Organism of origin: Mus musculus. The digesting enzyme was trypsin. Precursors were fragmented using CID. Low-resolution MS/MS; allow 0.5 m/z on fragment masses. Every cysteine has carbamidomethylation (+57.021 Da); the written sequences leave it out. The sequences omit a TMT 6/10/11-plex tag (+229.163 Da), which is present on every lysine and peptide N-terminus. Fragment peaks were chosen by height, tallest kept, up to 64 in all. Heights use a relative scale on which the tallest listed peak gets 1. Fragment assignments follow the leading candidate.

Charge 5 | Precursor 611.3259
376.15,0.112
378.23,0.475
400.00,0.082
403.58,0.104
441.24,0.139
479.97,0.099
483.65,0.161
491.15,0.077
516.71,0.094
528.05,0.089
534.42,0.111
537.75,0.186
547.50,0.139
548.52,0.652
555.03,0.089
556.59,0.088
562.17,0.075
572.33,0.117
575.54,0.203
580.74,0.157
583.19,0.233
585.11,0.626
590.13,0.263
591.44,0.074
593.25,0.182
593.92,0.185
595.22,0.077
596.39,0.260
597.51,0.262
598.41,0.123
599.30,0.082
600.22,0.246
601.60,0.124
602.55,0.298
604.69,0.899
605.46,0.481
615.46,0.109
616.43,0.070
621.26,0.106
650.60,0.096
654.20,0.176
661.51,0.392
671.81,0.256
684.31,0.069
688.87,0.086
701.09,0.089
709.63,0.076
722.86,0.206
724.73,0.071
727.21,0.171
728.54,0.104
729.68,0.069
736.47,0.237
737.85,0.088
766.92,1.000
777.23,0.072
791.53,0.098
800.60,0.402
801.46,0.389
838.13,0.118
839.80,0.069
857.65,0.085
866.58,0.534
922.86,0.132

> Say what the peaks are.
376.15 = y1 +K | 548.52 = y7++ | 661.51 = y9++ +IL | 791.53 = y11++ +EM | 766.92 = y17+++ | 378.23 = b4++ | 615.46 = b8++ | 671.81 = b9++ +L | 736.47 = b10++ +E | 866.58 = b12++ +EM | 922.86 = b13++ +I

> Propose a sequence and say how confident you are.
LHCDPTFELEEMILESRPLHK (very strong, 99%)

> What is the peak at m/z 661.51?
m/z 661.51 is labelled y9++, which refers to the last 9 residues (ILESRPLHK), charge 2+.

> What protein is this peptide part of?
Serine/threonine-protein kinase 32C (Stk32c, Q8QZV4), residues 378 to 398.